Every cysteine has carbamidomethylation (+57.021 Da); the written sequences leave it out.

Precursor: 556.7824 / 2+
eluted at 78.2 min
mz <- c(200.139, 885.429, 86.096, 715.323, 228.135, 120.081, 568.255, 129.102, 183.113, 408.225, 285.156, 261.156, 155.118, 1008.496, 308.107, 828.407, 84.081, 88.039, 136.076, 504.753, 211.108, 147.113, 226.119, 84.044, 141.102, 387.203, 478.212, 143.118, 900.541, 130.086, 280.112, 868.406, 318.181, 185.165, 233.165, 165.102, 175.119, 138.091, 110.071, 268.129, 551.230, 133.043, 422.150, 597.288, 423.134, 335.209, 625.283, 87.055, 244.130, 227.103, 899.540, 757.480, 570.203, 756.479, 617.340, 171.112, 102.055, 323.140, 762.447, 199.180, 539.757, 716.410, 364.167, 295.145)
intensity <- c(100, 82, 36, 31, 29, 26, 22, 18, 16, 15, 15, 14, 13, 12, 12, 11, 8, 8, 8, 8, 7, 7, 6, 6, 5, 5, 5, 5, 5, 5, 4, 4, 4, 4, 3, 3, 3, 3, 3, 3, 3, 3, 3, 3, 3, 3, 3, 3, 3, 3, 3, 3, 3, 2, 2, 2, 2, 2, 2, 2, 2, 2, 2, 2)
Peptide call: NLGLFCFNK (confidence 99%)
Formula: C51H77N13O13S; Backbone bonds with an ion: 7 of 8; From protein: Protein TIC 22-like, chloroplastic (KIW84_071927, A0A9D4VM10); Organism: Pisum sativum; Measured neutral mass: 1111.550 Da; Order not fixed by the main ion series: N1-L2
Peak labels:
ion	m/z
y1	147.113
y2	261.156
y3	408.225
y4	568.255
y5	715.323
y6	828.407
y7	885.429
b2	228.135
b3	285.156
y1-18	129.102
y1-17	130.086
y2-17	244.130
y4-17	551.230
y7-17	868.406
b2-17	211.108
b3-17	268.129
a1	87.055
a2	200.139
internal LG-28	143.118
internal LG	171.112
internal FC-28	280.112
internal FC	308.107
internal GLF	318.181
internal CFN	422.150
internal GLFC	478.212
imm. K-17	84.081
imm. L/I	86.096
imm. F	120.081
imm. C(cam)	133.043

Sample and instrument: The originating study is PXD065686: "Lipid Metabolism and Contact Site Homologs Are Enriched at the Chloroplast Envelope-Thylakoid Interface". Species sampled: Lathyrus oleraceus. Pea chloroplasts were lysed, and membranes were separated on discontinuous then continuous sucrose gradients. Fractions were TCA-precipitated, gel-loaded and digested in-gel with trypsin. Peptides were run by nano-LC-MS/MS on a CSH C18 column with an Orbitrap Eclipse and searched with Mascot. Conditions of this sample: material: chloroplast membrane fraction; extract: sucrose gradient membrane fraction, in-gel tryptic digest. The digestion used trypsin. MS/MS acquired on Orbitrap Eclipse.